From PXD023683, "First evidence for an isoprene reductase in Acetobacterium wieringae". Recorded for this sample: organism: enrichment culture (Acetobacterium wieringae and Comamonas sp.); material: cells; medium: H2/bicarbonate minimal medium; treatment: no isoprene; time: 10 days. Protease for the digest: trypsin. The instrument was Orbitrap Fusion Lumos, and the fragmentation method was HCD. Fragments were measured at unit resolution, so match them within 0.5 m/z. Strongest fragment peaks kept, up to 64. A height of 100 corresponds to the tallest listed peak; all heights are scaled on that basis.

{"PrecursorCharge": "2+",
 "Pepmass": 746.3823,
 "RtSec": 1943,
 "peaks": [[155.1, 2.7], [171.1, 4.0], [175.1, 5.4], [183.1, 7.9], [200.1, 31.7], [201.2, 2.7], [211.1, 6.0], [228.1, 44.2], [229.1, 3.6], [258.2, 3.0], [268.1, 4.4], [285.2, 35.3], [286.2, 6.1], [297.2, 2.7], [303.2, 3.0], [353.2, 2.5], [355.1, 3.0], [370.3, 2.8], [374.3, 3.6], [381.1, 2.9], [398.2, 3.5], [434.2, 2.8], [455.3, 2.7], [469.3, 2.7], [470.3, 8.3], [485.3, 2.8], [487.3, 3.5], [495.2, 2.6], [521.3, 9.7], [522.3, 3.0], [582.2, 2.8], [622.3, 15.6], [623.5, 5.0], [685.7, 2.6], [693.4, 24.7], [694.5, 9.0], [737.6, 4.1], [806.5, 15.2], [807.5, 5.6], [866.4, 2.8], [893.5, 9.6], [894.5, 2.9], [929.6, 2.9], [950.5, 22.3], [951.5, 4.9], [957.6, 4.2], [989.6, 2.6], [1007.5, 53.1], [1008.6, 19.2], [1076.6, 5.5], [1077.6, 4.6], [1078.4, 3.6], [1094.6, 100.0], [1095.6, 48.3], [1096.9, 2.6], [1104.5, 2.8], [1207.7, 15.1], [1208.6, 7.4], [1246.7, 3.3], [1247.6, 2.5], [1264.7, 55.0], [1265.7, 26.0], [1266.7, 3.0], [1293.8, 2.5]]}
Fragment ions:
y1 +R	175.1
y2 +Q	303.2
y3 +M	434.2
y4 +S	521.3
y5 +T	622.3
y6 +A	693.4
y7 +L	806.5
y8 +S	893.5
y9 +G	950.5
y10 +G	1007.5
y11 +S	1094.6
y12 +L	1207.7
y13 +G	1264.7
b2 +NL	228.1
b3 +G	285.2
b4 +L	398.2
b5 +S	485.3
y10-H2O	989.6
y11-H2O	1076.6
y13-H2O	1246.7
b2-NH3	211.1
b3-NH3	268.1
a2	200.1
a4	370.3
precursor-H2O 2+	737.6
y4 13C	522.3
y5 13C	623.5
y6 13C	694.5
y7 13C	807.5
y8 13C	894.5
y9 13C	951.5
y10 13C	1008.6
y11 13C	1095.6
y12 13C	1208.6
y13 13C	1265.7
Candidates, best first:
1) NLGLSGGSLATSMQR | near certain, 99%
Mods: none
Monoisotopic mass: 1490.7511 Da
Precursor error: -0.7 ppm
Cleavages seen: 13 of 14
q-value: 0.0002
Precursor neutral mass: 1490.750 Da
Order not shown by the fragments: N1-L2